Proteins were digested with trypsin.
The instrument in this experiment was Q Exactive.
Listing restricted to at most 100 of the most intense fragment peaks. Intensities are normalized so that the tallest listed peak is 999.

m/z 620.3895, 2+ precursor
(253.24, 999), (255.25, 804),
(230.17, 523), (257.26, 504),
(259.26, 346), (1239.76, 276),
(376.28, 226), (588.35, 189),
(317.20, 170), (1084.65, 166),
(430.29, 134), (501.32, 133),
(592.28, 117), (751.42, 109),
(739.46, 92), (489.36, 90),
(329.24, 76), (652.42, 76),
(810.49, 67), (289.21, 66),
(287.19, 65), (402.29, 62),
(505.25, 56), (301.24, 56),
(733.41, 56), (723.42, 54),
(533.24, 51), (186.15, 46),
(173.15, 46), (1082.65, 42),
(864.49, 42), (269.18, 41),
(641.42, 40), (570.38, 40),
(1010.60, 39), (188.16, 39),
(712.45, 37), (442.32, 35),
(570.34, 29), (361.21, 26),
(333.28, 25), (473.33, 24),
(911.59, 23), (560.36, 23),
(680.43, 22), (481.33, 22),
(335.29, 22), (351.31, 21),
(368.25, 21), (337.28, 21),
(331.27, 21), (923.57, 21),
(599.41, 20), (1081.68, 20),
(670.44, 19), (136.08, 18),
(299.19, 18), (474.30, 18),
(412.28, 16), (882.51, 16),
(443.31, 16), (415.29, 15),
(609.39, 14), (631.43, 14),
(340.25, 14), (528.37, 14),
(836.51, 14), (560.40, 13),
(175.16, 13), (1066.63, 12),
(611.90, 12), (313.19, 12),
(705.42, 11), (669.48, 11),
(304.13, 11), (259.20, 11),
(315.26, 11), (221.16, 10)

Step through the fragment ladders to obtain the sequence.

The neutral mass of the precursor (m/z 620.3895, 2+) is 1238.764 Da.

Stepping through the y ions from the C-terminus, beginning from water plus a proton (19.018):
y1 376.28: +357.26 = K(+229.16)
y2 489.36: +113.08 = L/I
y3 652.42: +163.06 = Y
y4 739.46: +87.04 = S
y5 810.49: +71.03 = A
y6 923.57: +113.08 = L/I
From: last y ion; to: whole peptide (MH+); difference: 316.20 = S with the terminal +229.16

Here is the b series, read from the N-terminus and starting from a proton (1.007):
b1 317.20: +316.19 = S with the terminal +229.16
b2 430.29: +113.09 = L/I
b3 501.32: +71.03 = A
b4 588.35: +87.03 = S
b5 751.42: +163.07 = Y
Gap from the last b ion to MH+ - H2O: 470.34 = possibly K(+229.16) + L/I (order not shown)

The peptide in the match is (tmt)-SLASYIK(tmt), at 1238.764 Da by calculation. The mass differences alone cannot distinguish L from I.

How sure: 0.99
Explained peaks: 230.17 [whole tag], 376.28 [y1], 588.35 [b4], 317.20 [b1], 430.29 [b2], 501.32 [b3], 751.42 [b5], 739.46 [y4], 489.36 [y2], 652.42 [y3], 810.49 [y5], 289.21 [a1], 402.29 [a2], 733.41 [b5-H2O], 723.42 [a5], 570.34 [b4-H2O], 473.33 [a3], 560.36 [a4], 923.57 [y6], 136.08 [imm Y], 412.28 [b2-H2O]